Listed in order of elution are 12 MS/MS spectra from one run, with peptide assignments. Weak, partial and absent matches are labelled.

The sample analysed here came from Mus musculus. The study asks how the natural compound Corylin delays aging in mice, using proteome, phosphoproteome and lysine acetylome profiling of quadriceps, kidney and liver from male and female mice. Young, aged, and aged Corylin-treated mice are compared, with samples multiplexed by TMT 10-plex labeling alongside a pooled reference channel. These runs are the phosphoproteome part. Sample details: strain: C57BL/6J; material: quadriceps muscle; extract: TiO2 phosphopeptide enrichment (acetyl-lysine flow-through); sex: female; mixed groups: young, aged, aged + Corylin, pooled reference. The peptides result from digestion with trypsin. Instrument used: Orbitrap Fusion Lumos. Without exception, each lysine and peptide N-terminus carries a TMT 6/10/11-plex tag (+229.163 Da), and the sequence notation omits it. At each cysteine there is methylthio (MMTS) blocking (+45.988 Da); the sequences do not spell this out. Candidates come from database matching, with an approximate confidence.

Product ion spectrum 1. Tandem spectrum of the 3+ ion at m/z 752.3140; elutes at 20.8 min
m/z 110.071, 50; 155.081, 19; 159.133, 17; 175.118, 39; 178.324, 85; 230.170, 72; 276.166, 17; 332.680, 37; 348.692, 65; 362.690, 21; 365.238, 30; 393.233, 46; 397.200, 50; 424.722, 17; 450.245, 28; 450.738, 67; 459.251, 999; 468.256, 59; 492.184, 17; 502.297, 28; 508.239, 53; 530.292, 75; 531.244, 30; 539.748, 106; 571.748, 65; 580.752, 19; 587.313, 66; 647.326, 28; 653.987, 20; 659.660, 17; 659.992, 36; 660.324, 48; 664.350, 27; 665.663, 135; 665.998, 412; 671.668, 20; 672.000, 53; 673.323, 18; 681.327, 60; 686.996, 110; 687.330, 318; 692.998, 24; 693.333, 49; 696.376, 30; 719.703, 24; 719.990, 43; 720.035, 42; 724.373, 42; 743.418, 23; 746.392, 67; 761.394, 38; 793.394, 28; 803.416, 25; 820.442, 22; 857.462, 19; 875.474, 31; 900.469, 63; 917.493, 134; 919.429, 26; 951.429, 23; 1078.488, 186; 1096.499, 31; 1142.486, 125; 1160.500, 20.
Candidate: YHGHS(ph)M(ox)SDPGVS(ph)YRTR [90%] or YHGHSM(ox)S(ph)DPGVS(ph)YRTR [5%]
Positional isomers that this scan does not fully resolve.
Chemical formula: C86[13C]4H138N27[15N]O34P2S | Calculated mass: 2253.9231 Da | Source protein: Pyruvate dehydrogenase E1 component subunit alpha, somatic form, mitochondrial (Pdha1, P35486) | Location: 289-304 | Neutral mass: 2253.920 Da | Order not fixed by the main ion series: S5-D8, P9-R14
Labelled peaks (first sequence): 175.118 -> y1 +R, 276.166 -> y2 +T, 508.239 -> y8^2+, 393.233 -> b1 +Y, 530.292 -> b2 +H, 587.313 -> b3 +G, 724.373 -> b4 +H, 362.690 -> b4^2+, 664.350 -> y5-98, 332.680 -> y5-98^2+, 820.442 -> y7-98, 917.493 -> y8-98, 459.251 -> y8-98^2+, 793.394 -> b5-98, 397.200 -> b5-98^2+, 1142.486 -> b8-98, 571.748 -> b8-98^2+, 365.238 -> a1, 502.297 -> a2, 696.376 -> a4, 155.081 -> int. PG, 110.071 -> immonium H, 230.170 -> intact tag

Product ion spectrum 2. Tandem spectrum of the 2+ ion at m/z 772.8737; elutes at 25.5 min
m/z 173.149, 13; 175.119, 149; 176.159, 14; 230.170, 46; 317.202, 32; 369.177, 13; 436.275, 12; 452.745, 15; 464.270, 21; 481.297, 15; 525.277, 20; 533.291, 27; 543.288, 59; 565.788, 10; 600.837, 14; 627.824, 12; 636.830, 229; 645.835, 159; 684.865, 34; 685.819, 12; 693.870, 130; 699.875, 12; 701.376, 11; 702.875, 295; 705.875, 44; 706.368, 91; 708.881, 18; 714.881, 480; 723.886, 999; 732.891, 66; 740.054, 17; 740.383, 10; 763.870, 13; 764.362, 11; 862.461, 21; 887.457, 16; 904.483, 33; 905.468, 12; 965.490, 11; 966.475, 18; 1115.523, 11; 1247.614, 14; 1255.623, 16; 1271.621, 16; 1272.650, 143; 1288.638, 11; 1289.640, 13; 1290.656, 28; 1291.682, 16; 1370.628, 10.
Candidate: SFS(ph)SQRPGVDR [70%] or SFSS(ph)QRPGVDR [30%]
Positional isomers that this scan does not fully resolve.
Source protein: Protein PRRC2C (Prrc2c, Q3TLH4) | Location: 1514-1524 | Neutral mass: 1543.733 Da
Labelled peaks (first sequence): 175.119 -> y1 +R, 543.288 -> y5, 317.202 -> b1 +S, 464.270 -> b2 +F, 1370.628 -> b10, 685.819 -> b10^2+, 525.277 -> y5-18, 565.788 -> y10-98^2+, 533.291 -> b3-98, 904.483 -> b6-98, 452.745 -> b6-98^2+, 1272.650 -> b10-98, 636.830 -> b10-98^2+, 436.275 -> a2, 723.886 -> prec-98^2+, 763.870 -> prec-18^2+, 764.362 -> prec-17^2+, 369.177 -> int. PGVD, 230.170 -> intact tag

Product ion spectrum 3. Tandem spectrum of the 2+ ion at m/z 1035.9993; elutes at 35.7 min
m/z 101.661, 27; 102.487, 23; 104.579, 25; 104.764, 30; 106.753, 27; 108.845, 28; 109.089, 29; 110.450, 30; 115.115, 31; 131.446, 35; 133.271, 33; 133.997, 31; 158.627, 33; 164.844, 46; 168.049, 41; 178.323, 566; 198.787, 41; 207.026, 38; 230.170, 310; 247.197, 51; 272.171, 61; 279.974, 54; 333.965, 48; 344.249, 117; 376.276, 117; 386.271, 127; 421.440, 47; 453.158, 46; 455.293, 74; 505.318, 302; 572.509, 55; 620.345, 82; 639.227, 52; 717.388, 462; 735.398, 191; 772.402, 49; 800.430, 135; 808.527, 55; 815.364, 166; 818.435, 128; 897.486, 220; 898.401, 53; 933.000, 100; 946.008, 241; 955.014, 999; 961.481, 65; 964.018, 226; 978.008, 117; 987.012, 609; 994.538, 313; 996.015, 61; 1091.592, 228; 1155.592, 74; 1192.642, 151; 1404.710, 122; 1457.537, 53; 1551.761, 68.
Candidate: RS(ph)FDTPPPPM(ox)DEK [90%] or RSFDT(ph)PPPPM(ox)DEK [5%]
Positional isomers that this scan does not fully resolve.
Chemical formula: C82[13C]8H142N19[15N]2O30PS | Calculated mass: 2069.9899 Da | Source protein: Phosphoglycerate mutase 2 (Pgam2, O70250) | Location: 117-129 | Neutral mass: 2069.984 Da | Order not fixed by the main ion series: S2-D4, P8-M10
Labelled peaks (first sequence): 376.276 -> y1 +K, 505.318 -> y2 +E, 620.345 -> y3 +D, 961.481 -> y6 +PPM(ox), 1155.592 -> y8 +PP, 386.271 -> b1 +R, 815.364 -> b4 +S(ph)FD, 800.430 -> y5-64, 897.486 -> y6-64, 994.538 -> y7-64, 1091.592 -> y8-64, 1192.642 -> y9-64, 455.293 -> b2-98, 717.388 -> b4-98, 818.435 -> b5-98, 898.401 -> b5-18, 987.012 -> prec-98^2+, 230.170 -> intact tag

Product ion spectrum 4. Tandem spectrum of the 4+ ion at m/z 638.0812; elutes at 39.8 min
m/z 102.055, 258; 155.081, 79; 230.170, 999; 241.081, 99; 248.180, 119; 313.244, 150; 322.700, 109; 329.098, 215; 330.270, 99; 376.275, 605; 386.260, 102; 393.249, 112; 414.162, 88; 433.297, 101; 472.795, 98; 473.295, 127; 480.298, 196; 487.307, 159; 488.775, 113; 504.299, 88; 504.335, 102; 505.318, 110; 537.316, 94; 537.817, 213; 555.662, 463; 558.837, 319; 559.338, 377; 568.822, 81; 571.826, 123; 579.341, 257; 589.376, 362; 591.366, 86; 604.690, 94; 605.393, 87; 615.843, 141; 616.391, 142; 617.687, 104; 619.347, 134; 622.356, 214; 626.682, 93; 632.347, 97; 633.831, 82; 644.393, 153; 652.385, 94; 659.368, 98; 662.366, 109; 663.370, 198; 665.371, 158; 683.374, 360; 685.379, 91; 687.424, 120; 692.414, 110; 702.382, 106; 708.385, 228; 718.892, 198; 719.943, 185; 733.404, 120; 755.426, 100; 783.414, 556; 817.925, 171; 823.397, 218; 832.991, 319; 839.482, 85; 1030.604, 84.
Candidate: QKYEETQAELEAS(ph)QK [99%]
Chemical formula: C99[13C]12H181N23[15N]3O39P | Calculated mass: 2548.3030 Da | Source protein: Myosin-4 (Myh4, Q5SX39) | Location: 1462-1476 | Neutral mass: 2548.296 Da | Order not fixed by the main ion series: Q1-E4, L10-S13
Labelled peaks: 376.275 -> y1 +K, 504.335 -> y2 +Q, 504.299 -> b4^2+, 568.822 -> b5^2+ +E, 619.347 -> b6^2+ +T, 683.374 -> b7^2+ +Q, 718.892 -> b8^2+ +A, 783.414 -> b9^2+ +E, 487.307 -> y2-17, 644.393 -> y4-98, 322.700 -> y4-98^2+, 633.831 -> prec-17^4+, 102.055 -> immonium E, 230.170 -> intact tag

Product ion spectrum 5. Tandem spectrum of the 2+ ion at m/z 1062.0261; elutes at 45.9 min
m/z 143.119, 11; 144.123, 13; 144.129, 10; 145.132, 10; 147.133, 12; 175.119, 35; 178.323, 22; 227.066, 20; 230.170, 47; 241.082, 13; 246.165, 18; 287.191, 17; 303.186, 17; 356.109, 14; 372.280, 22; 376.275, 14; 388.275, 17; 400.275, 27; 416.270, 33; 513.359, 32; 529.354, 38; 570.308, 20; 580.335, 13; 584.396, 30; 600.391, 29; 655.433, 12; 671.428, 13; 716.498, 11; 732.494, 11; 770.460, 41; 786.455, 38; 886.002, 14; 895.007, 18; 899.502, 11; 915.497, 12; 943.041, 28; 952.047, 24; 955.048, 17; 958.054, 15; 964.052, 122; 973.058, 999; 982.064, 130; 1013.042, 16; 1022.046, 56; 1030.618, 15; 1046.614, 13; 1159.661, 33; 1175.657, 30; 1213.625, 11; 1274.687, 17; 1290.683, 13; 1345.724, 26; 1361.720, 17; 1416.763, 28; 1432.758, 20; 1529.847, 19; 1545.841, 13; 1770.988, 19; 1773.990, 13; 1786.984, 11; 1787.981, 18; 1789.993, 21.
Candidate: GILAADES(ph)VGS(ph)MAKR [90%]
Chemical formula: C78[13C]8H151N21[15N]2O32P2S | Calculated mass: 2122.0301 Da | Source protein: Fructose-bisphosphate aldolase C (Aldoc, P05063) | Location: 29-43 | Neutral mass: 2122.038 Da | Order not fixed by the main ion series: S8-K14
Labelled peaks: 175.119 -> y1 +R, 287.191 -> b1 +G, 400.275 -> b2 +I, 513.359 -> b3 +L, 584.396 -> b4 +A, 655.433 -> b5 +A, 770.460 -> b6 +D, 899.502 -> b7 +E, 372.280 -> a2, 1013.042 -> prec-98^2+, 230.170 -> intact tag

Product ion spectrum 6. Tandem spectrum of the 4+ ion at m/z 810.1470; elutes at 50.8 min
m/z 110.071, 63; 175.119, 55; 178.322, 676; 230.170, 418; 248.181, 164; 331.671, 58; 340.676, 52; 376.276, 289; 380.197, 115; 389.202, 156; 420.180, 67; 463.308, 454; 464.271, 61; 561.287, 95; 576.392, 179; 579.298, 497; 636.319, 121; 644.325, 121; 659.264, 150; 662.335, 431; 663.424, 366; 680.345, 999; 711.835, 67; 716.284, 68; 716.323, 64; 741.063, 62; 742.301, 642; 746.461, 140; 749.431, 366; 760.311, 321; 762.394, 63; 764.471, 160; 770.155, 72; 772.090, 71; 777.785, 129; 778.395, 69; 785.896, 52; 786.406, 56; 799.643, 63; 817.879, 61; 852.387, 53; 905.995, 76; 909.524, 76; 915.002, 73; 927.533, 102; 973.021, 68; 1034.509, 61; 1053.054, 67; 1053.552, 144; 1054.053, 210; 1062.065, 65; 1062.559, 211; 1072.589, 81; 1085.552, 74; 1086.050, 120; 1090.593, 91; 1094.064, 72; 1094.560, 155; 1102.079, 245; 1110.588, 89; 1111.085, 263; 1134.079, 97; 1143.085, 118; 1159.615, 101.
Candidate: S(ph)FDTPPPPM(ox)DEKHNYYTSISK [70%] or SFDT(ph)PPPPM(ox)DEKHNYYTSISK [20%] or SFDTPPPPM(ox)DEKHNY(ph)YTSISK [10%]
Positional isomers that this scan does not fully resolve.
Source protein: Phosphoglycerate mutase 2 (Pgam2, O70250) | Location: 118-138 | Neutral mass: 3236.559 Da
Labelled peaks (first sequence): 376.276 -> y1 +K, 463.308 -> y2 +S, 576.392 -> y3 +I, 663.424 -> y4 +S, 764.471 -> y5 +T, 927.533 -> y6 +Y, 464.271 -> y6^2+, 1090.593 -> y7 +Y, 1094.064 -> y14^2+, 659.264 -> b3 +S(ph)FD, 760.311 -> b4 +T, 746.461 -> y5-18, 909.524 -> y6-18, 1072.589 -> y7-18, 905.995 -> y11-17^2+, 1062.065 -> y14-64^2+, 1085.552 -> y14-17^2+, 1134.079 -> y15-17^2+, 561.287 -> b3-98, 662.335 -> b4-98, 742.301 -> b4-18, 389.202 -> int. TSIS, 110.071 -> immonium H, 230.170 -> intact tag, 1086.050 -> y14-17^2+ iso1, 1094.560 -> y14^2+ iso1

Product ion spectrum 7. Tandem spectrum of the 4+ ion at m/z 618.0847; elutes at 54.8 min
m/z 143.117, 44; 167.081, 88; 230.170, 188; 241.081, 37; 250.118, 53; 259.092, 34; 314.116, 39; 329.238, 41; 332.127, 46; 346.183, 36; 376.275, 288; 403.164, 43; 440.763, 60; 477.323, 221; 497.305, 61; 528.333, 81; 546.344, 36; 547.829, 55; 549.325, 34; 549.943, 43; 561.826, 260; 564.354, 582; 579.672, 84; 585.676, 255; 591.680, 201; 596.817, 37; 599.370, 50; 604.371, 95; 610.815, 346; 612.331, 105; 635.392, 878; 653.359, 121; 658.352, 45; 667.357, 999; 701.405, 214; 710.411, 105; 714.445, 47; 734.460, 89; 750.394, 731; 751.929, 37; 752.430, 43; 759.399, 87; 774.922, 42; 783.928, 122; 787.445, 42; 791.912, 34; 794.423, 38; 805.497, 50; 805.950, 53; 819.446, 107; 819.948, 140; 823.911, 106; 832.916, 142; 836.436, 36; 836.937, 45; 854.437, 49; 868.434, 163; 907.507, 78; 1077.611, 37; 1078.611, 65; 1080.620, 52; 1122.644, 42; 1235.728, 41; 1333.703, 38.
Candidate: LSRQPS(ph)IELPSM(ox)AVASTK [95%]
Chemical formula: C98[13C]8H184N25[15N]2O35PS | Calculated mass: 2468.3116 Da | Source protein: Lymphocyte-specific protein 1 (Lsp1, P19973) | Location: 238-255 | Neutral mass: 2468.310 Da | Order not fixed by the main ion series: L1-Q4, P5-E8, P10-S11
Labelled peaks: 376.275 -> y1 +K, 477.323 -> y2 +T, 564.354 -> y3 +S, 635.392 -> y4 +A, 734.460 -> y5 +V, 805.497 -> y6 +A, 714.445 -> b4, 610.815 -> b8^2+, 1333.703 -> b9 +L, 667.357 -> b9^2+, 759.399 -> b11^2+ +PS, 832.916 -> b12^2+ +M(ox), 868.434 -> b13^2+ +A, 546.344 -> y3-18, 440.763 -> b6-98^2+, 497.305 -> b7-98^2+, 1122.644 -> b8-98, 561.826 -> b8-98^2+, 1235.728 -> b9-98, 658.352 -> b9-18^2+, 710.411 -> b11-98^2+, 750.394 -> b11-18^2+, 783.928 -> b12-98^2+, 823.911 -> b12-18^2+, 819.446 -> b13-98^2+, 314.116 -> int. PSM(ox)-18, 332.127 -> int. PSM(ox), 403.164 -> int. PSM(ox)A, 230.170 -> intact tag, 819.948 -> b13-98^2+ iso1

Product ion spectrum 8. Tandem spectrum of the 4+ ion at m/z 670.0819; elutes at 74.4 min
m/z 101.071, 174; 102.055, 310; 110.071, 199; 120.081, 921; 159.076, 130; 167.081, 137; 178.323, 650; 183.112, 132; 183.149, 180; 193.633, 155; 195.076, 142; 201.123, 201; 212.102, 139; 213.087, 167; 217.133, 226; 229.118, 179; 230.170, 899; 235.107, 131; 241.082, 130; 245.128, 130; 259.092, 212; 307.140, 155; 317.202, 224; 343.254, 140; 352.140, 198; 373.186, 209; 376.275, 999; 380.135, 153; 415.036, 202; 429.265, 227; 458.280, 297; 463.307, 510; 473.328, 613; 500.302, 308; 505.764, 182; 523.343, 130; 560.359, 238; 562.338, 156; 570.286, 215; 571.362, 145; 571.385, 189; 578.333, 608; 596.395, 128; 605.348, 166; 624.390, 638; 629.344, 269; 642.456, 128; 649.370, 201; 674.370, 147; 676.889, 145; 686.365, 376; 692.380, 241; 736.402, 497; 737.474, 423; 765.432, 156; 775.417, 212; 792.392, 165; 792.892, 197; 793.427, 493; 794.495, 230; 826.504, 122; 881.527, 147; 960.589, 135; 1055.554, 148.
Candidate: SPPLLGSES(ph)PYEDFLSADSK [90%] or SPPLLGSESPY(ph)EDFLSADSK [5%]
Positional isomers that this scan does not fully resolve.
Chemical formula: C111[13C]8H184N23[15N]2O42P | Calculated mass: 2676.2977 Da | Source protein: Microtubule-associated protein 1B (Map1b, P14873) | Location: 1395-1414 | Neutral mass: 2676.298 Da | Order not fixed by the main ion series: P2-L4, E8-L15
Labelled peaks (first sequence): 376.275 -> y1 +K, 463.307 -> y2 +S, 578.333 -> y3 +D, 649.370 -> y4 +A, 736.402 -> y5 +S, 317.202 -> b1 +S, 624.390 -> b4 +PPL, 737.474 -> b5 +L, 794.495 -> b6 +G, 881.527 -> b7 +S, 596.395 -> a4, 102.055 -> immonium E, 120.081 -> immonium F, 230.170 -> intact tag

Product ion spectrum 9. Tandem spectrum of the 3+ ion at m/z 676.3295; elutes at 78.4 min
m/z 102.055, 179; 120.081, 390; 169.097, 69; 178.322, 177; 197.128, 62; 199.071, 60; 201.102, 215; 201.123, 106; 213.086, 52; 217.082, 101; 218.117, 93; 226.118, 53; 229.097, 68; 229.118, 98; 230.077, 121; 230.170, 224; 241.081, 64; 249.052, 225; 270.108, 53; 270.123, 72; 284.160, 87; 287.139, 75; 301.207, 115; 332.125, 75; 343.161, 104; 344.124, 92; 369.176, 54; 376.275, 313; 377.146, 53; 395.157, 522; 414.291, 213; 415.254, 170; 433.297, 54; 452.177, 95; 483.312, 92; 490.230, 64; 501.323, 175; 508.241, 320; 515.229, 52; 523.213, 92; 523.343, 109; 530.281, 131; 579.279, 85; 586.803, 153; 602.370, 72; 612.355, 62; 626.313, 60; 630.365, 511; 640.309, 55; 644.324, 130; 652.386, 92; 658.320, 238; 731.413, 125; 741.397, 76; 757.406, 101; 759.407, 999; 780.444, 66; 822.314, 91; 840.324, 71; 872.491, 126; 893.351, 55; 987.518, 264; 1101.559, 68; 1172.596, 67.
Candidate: AISEELDNALNDITS(ph)L [55%] or AISEELDNALNDIT(ph)SL [40%]
Positional isomers that this scan does not fully resolve.
Source protein: Tropomyosin beta chain (Tpm2, P58774) | Location: 269-284 | Neutral mass: 2025.967 Da
Labelled peaks (first sequence): 301.207 -> b1 +A, 414.291 -> b2 +I, 501.323 -> b3 +S, 630.365 -> b4 +E, 759.407 -> b5 +E, 872.491 -> b6 +L, 987.518 -> b7 +D, 1101.559 -> b8 +N, 1172.596 -> b9 +A, 201.123 -> y2-98, 415.254 -> y4-98, 530.281 -> y5-98, 644.324 -> y6-98, 757.406 -> y7-98, 483.312 -> b3-18, 612.355 -> b4-18, 741.397 -> b5-18, 602.370 -> a4, 731.413 -> a5, 343.161 -> int. LDN, 102.055 -> immonium E, 230.170 -> intact tag

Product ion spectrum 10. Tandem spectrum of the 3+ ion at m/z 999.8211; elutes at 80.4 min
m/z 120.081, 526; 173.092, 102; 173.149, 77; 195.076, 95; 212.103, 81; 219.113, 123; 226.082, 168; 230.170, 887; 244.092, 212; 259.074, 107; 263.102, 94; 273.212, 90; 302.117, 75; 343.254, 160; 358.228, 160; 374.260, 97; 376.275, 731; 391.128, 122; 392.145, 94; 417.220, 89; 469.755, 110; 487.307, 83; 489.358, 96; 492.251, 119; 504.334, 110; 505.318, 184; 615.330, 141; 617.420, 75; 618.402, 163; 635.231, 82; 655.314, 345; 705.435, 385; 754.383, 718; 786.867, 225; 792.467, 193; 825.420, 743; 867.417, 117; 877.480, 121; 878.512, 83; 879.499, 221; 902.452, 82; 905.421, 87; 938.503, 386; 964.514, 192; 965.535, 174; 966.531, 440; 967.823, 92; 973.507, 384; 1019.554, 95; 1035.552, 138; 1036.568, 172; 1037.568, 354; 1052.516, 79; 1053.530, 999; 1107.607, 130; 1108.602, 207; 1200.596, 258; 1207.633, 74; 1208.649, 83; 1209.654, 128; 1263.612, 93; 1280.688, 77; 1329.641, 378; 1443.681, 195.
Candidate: LCYVALDFEQEMATAASSSSLEK [99%]
Chemical formula: C124[13C]8H211N27[15N]2O43S3 | Calculated mass: 2996.4587 Da | Neutral mass: 2996.441 Da | Order not fixed by the main ion series: Q10-M12
Labelled peaks: 376.275 -> y1 +K, 505.318 -> y2 +E, 618.402 -> y3 +L, 705.435 -> y4 +S, 792.467 -> y5 +S, 879.499 -> y6 +S, 966.531 -> y7 +S, 1037.568 -> y8 +A, 1108.602 -> y9 +A, 1209.654 -> y10 +T, 1280.688 -> y11 +A, 343.254 -> b1 +L, 492.251 -> b2 +C, 655.314 -> b3 +Y, 754.383 -> b4 +V, 825.420 -> b5 +A, 938.503 -> b6 +L, 1053.530 -> b7 +D, 1200.596 -> b8 +F, 1329.641 -> b9 +E, 487.307 -> y2-18, 1019.554 -> y8-18, 173.092 -> int. AT, 263.102 -> int. DF, 392.145 -> int. DFE, 120.081 -> immonium F, 230.170 -> intact tag

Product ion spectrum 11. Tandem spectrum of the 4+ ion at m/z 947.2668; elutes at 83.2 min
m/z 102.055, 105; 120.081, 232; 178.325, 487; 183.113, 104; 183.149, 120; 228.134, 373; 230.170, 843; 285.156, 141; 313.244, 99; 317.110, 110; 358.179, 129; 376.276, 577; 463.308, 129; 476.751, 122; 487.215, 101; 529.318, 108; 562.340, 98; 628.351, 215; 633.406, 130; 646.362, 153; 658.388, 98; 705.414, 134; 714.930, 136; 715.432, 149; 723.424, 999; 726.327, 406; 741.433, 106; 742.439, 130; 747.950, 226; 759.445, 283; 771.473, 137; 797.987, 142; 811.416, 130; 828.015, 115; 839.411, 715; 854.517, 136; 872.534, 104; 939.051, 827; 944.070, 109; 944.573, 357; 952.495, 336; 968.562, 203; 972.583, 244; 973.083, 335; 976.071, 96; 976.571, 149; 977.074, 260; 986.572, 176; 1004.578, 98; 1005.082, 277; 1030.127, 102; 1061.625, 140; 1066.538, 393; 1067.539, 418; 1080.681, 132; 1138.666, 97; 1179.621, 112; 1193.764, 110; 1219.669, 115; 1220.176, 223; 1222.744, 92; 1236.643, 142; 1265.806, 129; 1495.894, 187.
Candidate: SIT(ph)DIINIGIGGSDLGPLM(ox)VTEALKPYSK [65%] or S(ph)ITDIINIGIGGSDLGPLM(ox)VTEALKPYSK [35%]
Positional isomers that this scan does not fully resolve.
Neutral mass: 3785.038 Da
Labelled peaks (first sequence): 376.276 -> y1 +K, 463.308 -> y2 +S, 723.424 -> y4 +PY, 1080.681 -> y5 +K, 1193.764 -> y6 +L, 747.950 -> y9^2+ +TEA, 976.071 -> y13^2+, 1004.578 -> y14^2+ +G, 726.327 -> b4, 839.411 -> b5 +I, 952.495 -> b6 +I, 1066.538 -> b7 +N, 1179.621 -> b8 +I, 1236.643 -> b9 +G, 705.414 -> y4-18, 944.070 -> y13-64^2+, 972.583 -> y14-64^2+, 628.351 -> b4-98, 741.433 -> b5-98, 854.517 -> b6-98, 968.562 -> b7-98, 1138.666 -> b9-98, 811.416 -> a5, 228.134 -> int. GIG, 285.156 -> int. NIG, 317.110 -> int. GGSD, 358.179 -> int. PLM(ox), 102.055 -> immonium E, 230.170 -> intact tag, 973.083 -> y14-64^2+ iso1, 976.571 -> y13^2+ iso1, 977.074 -> y13^2+ iso2, 1067.539 -> b7 iso1

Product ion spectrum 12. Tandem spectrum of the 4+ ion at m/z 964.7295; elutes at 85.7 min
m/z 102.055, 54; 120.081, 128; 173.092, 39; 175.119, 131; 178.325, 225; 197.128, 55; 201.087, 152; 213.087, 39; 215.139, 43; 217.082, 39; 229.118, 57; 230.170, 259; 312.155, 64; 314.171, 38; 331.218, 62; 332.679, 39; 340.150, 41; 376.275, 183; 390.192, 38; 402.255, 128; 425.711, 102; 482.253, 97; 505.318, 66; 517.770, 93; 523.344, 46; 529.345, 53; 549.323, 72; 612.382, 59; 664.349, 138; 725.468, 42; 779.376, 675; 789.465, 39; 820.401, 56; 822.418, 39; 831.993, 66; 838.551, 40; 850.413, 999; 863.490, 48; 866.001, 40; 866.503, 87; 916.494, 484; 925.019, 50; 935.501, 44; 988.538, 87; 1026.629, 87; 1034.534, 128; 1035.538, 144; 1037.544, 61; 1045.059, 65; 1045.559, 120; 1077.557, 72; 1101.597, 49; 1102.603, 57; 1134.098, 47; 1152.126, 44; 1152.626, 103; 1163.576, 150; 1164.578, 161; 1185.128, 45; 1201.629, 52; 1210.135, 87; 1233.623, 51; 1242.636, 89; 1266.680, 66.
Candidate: TAFDDAIAELDTLNEDS(ph)YKDSTLIM(ox)QLLR [45%] or TAFDDAIAELDT(ph)LNEDSYKDSTLIM(ox)QLLR [25%] or TAFDDAIAELDTLNEDSY(ph)KDSTLIM(ox)QLLR [10%] or TAFDDAIAELDTLNEDSYKDS(ph)TLIM(ox)QLLR [5%] or something unlisted [15%]
Positional isomers that this scan does not fully resolve.
Source protein: 14-3-3 protein gamma (Ywhag, P61982) | Location: 199-227 | Neutral mass: 3854.889 Da
Labelled peaks (first sequence): 175.119 -> y1 +R, 529.345 -> y4 +QLL, 789.465 -> y6 +IM(ox), 863.490 -> y12^2+, 822.418 -> y18^3+, 331.218 -> b1 +T, 402.255 -> b2 +A, 549.323 -> b3 +F, 664.349 -> b4 +D, 779.376 -> b5 +D, 850.413 -> b6 +A, 1034.534 -> b8 +IA, 1163.576 -> b9 +E, 612.382 -> y5-64, 725.468 -> y6-64, 838.551 -> y7-64, 1026.629 -> y9-64, 314.171 -> int. IAE, 102.055 -> immonium E, 120.081 -> immonium F, 230.170 -> intact tag, 1035.538 -> b8 iso1, 1164.578 -> b9 iso1